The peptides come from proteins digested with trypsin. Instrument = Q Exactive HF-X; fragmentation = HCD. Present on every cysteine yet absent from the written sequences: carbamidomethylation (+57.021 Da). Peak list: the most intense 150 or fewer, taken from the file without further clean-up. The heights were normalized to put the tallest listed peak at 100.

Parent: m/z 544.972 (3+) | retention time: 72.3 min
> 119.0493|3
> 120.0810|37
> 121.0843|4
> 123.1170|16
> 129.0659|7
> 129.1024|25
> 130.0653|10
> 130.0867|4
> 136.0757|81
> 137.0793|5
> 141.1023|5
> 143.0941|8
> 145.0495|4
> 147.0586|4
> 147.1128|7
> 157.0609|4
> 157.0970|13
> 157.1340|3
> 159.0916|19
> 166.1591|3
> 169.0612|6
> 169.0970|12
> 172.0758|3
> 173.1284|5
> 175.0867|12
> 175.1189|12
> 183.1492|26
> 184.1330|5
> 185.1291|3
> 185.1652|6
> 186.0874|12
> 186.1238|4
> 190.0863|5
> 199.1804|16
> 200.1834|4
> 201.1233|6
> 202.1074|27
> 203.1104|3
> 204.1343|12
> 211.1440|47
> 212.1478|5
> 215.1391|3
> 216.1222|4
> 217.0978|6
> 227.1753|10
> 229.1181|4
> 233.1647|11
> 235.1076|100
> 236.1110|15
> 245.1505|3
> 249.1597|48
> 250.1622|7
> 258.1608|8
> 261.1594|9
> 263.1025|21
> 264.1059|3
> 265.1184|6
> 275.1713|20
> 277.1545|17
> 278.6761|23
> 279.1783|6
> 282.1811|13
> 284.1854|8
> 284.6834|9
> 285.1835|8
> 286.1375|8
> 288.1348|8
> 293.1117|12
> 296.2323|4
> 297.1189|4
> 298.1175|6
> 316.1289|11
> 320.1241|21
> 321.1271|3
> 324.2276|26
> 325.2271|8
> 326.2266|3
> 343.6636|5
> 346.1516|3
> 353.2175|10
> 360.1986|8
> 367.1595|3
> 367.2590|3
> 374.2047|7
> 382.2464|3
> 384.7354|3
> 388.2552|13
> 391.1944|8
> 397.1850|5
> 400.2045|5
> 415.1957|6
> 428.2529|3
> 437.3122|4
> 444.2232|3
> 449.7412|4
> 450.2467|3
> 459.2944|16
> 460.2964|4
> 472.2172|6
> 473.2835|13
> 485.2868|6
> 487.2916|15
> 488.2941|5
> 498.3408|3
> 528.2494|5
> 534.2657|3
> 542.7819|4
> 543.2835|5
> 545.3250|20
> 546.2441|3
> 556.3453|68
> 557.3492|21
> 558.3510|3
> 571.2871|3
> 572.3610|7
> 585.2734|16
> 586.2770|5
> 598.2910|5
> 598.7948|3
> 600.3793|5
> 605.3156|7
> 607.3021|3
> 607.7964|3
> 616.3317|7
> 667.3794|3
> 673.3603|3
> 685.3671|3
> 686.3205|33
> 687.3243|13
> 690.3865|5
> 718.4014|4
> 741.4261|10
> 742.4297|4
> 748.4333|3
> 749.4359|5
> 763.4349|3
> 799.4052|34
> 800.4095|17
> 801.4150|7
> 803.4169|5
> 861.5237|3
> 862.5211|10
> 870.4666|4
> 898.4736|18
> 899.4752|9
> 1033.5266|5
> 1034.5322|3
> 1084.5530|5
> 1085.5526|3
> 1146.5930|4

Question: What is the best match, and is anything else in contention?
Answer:
  LYPLIYEGQPALAGK	0.99

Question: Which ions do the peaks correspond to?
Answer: 147.1128 y1, 204.1343 y2, 275.1713 y3, 388.2552 y4, 459.2944 y5, 556.3453 y6, 278.6761 y6^2, 741.4261 y8, 870.4666 y9, 1033.5266 y10, 277.1545 b2, 374.2047 b3, 487.2916 b4, 600.3793 b5, 763.4349 b6, 129.1024 y1-18, 130.0867 y1-17, 186.1238 y2-18, 667.3794 y7-17, 249.1597 a2, 282.1811 internal-PAL, 324.2276 internal-PLI, 353.2175 internal-PALA, 616.3317 internal-PLIYE, 673.3603 internal-PLIYEG, 136.0757 immonium Y, 137.0793 immonium Y isotope, 250.1622 a2 isotope, 279.1783 y6^2 isotope, 460.2964 y5 isotope, 488.2941 b4 isotope, 557.3492 y6 isotope, 558.3510 y6 2nd isotope, 742.4297 y8 isotope, 1034.5322 y10 isotope
Likely also present: DFGVEWVITGHSER, charge 3, m/z 544.60; its peaks: 175.1189 y1, 263.1025 b2, 320.1241 b3, 391.1944 y3, 528.2494 y4, 585.2734 y5, 686.3205 y6, 799.4052 y7, 898.4736 y8, 1084.5530 y9